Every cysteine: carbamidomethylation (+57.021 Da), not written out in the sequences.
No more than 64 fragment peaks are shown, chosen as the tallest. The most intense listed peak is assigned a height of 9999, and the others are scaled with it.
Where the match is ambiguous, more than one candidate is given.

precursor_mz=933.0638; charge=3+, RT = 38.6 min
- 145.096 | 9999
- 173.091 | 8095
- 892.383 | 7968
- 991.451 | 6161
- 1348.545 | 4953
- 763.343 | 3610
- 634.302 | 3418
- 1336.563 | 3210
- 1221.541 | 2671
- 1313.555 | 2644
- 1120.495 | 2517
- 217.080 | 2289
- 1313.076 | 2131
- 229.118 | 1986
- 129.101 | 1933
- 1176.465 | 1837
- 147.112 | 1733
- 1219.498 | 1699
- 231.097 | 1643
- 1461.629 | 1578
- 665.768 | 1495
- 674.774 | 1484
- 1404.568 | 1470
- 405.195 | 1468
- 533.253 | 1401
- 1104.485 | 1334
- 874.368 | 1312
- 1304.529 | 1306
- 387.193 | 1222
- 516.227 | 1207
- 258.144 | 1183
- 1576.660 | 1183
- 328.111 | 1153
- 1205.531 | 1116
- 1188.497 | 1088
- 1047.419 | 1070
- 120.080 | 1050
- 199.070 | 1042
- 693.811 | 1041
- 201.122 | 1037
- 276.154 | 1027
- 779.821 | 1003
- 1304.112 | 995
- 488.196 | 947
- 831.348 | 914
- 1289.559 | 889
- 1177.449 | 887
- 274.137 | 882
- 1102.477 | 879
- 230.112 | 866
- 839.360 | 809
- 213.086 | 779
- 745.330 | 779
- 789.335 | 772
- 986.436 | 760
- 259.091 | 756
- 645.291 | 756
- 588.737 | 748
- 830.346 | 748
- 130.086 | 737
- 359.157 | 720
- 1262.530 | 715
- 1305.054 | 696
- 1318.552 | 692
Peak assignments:
129.101  y1-H2O
130.086  y1-NH3
145.096  a2
147.112  y1
173.091  b2
199.070  TD-H2O internal
201.122  ID-CO internal
213.086  TE-H2O internal
217.080  TD internal
229.118  ID internal
230.112  TQ internal
231.097  TE internal
258.144  y2-H2O
259.091  EE internal
274.137  b3
276.154  y2
405.195  y3
488.196  EETQ internal
516.227  y4-NH3
533.253  y4
634.302  y5
665.768  b12-H2O^2+
674.774  b12^2+
745.330  y6-H2O
763.343  y6
779.821  b14-H2O^2+
830.346  b15-H2O^2+
839.360  b15^2+
874.368  y7-H2O
892.383  y7
991.451  y8
1102.477  y9-H2O
1120.495  y9
1188.497  b21-NH3^2+
1219.498  b11
1221.541  y10
1262.530  y21^2+
1318.552  y11-H2O
1336.563  y11
1348.545  b12
1461.629  b13
1576.660  b14
Candidate sequences:
#1 TATDSDERIDDEIDTEVEETQEEK (confidence 0.99)
Formula: C111H177N29O55 | Precursor mass error: -8.9 ppm | Share of listed intensity explained: 78% | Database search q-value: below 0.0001 | Protein: Zinc finger CCCH domain-containing protein 8 (ZC3H8, Q8N5P1) | Location: 18-41 | Protein's organism: Homo sapiens | Neutral mass: 2796.170 Da

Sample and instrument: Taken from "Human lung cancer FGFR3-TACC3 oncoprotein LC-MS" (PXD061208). Species of origin: Homo sapiens. Conditions of this sample: strain: A549; material: cell lysate immunoprecipitate; extract: anti-FLAG immunoprecipitation. enzyme=trypsin. Instrument used: Orbitrap Exploris 480. Fragmentation used: HCD.